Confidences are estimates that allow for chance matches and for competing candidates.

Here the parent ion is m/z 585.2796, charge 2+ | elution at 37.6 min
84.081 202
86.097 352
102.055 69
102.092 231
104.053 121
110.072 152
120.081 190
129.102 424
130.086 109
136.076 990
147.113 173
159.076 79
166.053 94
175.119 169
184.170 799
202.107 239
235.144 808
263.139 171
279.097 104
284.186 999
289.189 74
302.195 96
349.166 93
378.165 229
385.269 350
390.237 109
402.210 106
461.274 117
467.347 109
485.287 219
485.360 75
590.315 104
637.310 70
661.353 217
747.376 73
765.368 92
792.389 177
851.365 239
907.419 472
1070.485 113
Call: VYDMAEATAAK
Conf.: very high
Elemental formula: C50H80N12O18S; Monoisotopic mass: 1168.5434 Da; Precursor mass error: +1.0 ppm; Explained intensity: 50%; Protein's organism: Ectocarpus siliculosus; Measured neutral mass: 1168.545 Da
Identified fragments: imm(K-NH3) 84.081 | imm(E) 102.055 | imm(M) 104.053 | y1-H2O+ 129.102 | y1-NH3+ 130.086 | imm(Y) 136.076 | y1+ 147.113 | a2+ 235.144 | b2+ 263.139 | YD internal 279.097 | y3+ 289.189 | b3+ 378.165 | y4+ 390.237 | y5+ 461.274 | y6+ 590.315 | y7+ 661.353 | y8+ 792.389 | y9+ 907.419 | y10+ 1070.485

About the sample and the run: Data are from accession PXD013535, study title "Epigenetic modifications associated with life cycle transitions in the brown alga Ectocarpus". Material from Ectocarpus siliculosus was analysed. Conditions of this sample: strain: Ec32; material: histones from isolated nuclei; extract: acid-extracted histones, SDS-PAGE gel band, protease digest. Digestion protease: trypsin. Instrument: Q Exactive HF-X; fragmentation: HCD.